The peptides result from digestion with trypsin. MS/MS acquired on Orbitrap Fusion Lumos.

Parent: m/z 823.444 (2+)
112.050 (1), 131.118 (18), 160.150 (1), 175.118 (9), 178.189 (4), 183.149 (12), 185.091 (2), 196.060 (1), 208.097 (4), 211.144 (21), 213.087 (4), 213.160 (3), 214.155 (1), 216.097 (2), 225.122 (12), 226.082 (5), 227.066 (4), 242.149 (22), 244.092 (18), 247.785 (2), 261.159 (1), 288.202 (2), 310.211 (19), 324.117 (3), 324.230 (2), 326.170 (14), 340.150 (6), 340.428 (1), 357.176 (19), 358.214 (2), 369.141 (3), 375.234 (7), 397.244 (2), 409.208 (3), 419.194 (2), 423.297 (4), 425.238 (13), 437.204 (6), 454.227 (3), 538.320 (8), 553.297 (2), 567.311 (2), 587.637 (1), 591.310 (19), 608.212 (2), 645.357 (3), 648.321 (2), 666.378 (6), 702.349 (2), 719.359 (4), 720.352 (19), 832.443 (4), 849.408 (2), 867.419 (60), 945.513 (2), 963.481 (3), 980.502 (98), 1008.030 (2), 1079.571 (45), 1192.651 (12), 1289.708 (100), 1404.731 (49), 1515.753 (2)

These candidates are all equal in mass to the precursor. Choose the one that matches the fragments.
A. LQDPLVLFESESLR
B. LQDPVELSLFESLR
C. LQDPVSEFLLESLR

A
Series b and y, matched ions: 17 for A, 11 for B and 11 for C.

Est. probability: 99%
Annotation:
175.118  y1
183.149  internal PL-CO
185.091  internal DP-CO
211.144  internal PL
213.087  internal DP
213.160  internal LV
214.155  a2
216.097  internal QD-CO
225.122  b2-NH3
242.149  b2
244.092  internal QD
261.159  internal LF
288.202  y2
310.211  internal PLV
326.170  internal DPL
340.150  b3-NH3
357.176  b3
375.234  y3
423.297  internal PLVL
425.238  internal DPLV
437.204  b4-NH3
454.227  b4
567.311  b5
591.310  y5
645.357  y11++
666.378  b6
720.352  y6
849.408  y7-H2O
867.419  y7
963.481  y8-NH3
980.502  y8
1079.571  y9
1192.651  y10
1289.708  y11
1404.731  y12
1515.753  y13-NH3